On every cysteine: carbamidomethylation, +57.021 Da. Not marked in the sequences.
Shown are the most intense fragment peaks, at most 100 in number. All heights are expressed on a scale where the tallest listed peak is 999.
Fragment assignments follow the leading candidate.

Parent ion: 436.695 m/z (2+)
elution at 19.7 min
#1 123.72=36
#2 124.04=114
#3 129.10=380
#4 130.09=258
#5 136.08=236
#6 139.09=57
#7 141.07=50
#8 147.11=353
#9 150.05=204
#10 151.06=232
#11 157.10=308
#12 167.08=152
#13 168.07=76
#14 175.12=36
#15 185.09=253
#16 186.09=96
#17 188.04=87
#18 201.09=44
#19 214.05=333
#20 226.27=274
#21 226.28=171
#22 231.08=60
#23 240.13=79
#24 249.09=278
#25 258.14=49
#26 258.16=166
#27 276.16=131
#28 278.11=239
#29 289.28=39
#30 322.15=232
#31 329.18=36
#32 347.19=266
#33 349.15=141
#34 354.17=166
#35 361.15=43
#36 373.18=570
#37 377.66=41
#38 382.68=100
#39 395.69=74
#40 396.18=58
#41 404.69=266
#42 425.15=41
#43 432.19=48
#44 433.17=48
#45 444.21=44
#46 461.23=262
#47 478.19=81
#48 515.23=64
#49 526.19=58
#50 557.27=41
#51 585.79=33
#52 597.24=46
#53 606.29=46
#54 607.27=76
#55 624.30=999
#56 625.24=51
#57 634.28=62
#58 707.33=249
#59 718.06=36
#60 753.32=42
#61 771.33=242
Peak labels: 147.11: y1; 276.16: y2; 347.19: y3; 461.23: y4; 624.30: y5; 771.33: y6; 249.09: b2; 526.19: b4; 597.24: b5; 129.10: y1-18; 130.09: y1-17; 258.14: y2-18; 329.18: y3-18; 444.21: y4-17; 606.29: y5-18; 607.27: y5-17; 707.33: y6-64; 753.32: y6-18; 377.66: y6-17^2; 185.09: b2-64; 231.08: b2-18; 404.69: precursor-64^2; 349.15: YNA internal; 425.15: M(ox)YN internal; 478.19: YNAE internal; 136.08: Y immonium
Top hit: TM(ox)YNAEK 0.99
Calculated mass: 871.3746 Da | Explained intensity: 53% | Species: Chlamydomonas reinhardtii | Measured neutral mass: 871.375 Da | Order not shown by the fragments: none

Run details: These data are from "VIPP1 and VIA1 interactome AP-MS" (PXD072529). The study covers Synechocystis sp. PCC 6803 and Chlamydomonas reinhardtii. Sample conditions: extract: co-immunoprecipitation eluate, in-gel trypsin digest. Protease for the digest: trypsin. Fragmentation used: HCD.